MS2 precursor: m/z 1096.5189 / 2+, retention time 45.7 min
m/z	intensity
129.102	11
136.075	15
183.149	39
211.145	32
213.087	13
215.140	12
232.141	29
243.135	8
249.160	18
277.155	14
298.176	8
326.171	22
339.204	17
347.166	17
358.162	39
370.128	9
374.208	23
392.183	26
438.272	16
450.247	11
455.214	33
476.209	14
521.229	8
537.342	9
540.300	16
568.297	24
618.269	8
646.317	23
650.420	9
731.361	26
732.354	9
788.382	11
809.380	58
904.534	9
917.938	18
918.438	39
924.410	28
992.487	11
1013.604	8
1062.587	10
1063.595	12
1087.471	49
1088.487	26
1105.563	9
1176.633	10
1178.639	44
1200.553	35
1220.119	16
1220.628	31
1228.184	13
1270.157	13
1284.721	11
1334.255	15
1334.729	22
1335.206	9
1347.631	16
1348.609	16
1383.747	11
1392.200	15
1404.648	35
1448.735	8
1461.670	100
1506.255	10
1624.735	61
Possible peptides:
1. IEDPIYGGFLYDYGLEDGR, firm, 99%
Molecular formula: C101H142N22O33 | Share of listed intensity explained: 67% | Cleavages seen: 15 of 18 | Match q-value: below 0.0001 | Protein: TonB-dependent receptor plug (Celly_0667, F0RBA0) | Protein positions: 454-472 | Organism: Cellulophaga lytica | Neutral mass: 2191.023 Da | Residues whose order the peaks leave open: I1-E2, G14-L15, G18-R19
Interpreted peaks: 136.075 (Imm-Y); 183.149 (int. PI-28); 211.145 (int. PI); 213.087 (int. DP); 215.140 (a(2)); 232.141 (y(2)); 243.135 (b(2)); 249.160 (int. IY-28); 277.155 (int. IY); 326.171 (int. DPI); 347.166 (y(3)); 358.162 (b(3)); 374.208 (int. PIY); 392.183 (int. LYD); 455.214 (b(4)); 476.209 (y(4)); 568.297 (b(5)); 646.317 (y(6)); 731.361 (b(6)); 788.382 (b(7)); 809.380 (y(7)); 917.938 (y(16)^2); 918.438 (y(16)^2 isotope); 924.410 (y(8)); 992.487 (b(9)); 1087.471 (y(9)); 1105.563 (b(10)); 1200.553 (y(10)); 1347.631 (y(11)); 1404.648 (y(12)); 1461.670 (y(13)); 1624.735 (y(14))

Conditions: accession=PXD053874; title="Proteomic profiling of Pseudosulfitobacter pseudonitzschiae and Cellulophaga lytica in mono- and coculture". The study's record names Cellulophaga lytica and Pseudosulfitobacter pseudonitzschiae. Enzymatic digestion was performed using trypsin. Data were collected with HCD fragmentation on Orbitrap Exploris 480.